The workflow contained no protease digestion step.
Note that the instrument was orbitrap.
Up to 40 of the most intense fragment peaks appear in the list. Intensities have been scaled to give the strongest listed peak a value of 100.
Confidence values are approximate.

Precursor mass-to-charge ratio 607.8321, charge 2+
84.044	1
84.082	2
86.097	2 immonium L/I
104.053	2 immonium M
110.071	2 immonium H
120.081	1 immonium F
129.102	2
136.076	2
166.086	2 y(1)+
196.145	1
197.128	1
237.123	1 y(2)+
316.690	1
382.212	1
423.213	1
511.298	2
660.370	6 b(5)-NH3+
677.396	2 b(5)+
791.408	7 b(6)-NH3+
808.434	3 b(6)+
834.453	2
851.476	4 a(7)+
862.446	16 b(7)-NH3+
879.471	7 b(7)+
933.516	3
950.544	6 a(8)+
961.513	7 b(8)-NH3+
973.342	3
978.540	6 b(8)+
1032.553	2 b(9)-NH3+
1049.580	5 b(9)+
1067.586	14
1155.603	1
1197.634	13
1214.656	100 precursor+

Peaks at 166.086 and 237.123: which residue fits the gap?
A difference of 71.037 is observed; it matches alanine (A), residue mass 71.037.

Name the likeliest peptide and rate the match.
#1 RLRNHMAVAF (99%)